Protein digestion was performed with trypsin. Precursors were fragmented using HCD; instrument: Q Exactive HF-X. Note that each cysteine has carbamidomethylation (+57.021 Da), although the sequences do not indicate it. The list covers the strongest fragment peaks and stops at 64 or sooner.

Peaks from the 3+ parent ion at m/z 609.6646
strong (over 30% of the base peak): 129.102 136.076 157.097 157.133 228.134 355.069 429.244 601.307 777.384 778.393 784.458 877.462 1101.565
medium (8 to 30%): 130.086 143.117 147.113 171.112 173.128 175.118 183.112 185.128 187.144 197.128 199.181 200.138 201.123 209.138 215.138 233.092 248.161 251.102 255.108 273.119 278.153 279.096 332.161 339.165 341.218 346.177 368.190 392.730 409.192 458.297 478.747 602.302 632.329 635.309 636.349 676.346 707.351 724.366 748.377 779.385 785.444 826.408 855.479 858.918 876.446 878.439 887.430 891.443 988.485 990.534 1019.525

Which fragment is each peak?
| m/z | ion |
|---|---|
| 147.113 | y1 |
| 429.244 | y4 |
| 724.366 | y7 |
| 887.430 | y8 |
| 988.485 | y9 |
| 1101.565 | y10 |
| 157.097 | b2 |
| 228.134 | b3 |
| 341.218 | b4 |
| 130.086 | y1-17 |
| 707.351 | y7-17 |
| 129.102 | a2 |
| 200.138 | a3 |
| 255.108 | internal GNT-18 |
| 273.119 | internal GNT |
| 136.076 | Imm-Y |

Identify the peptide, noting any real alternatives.
  GVAIGNTILTYSAHPANK (99%)

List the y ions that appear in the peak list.
y1, y4, y7, y8, y9 and y10.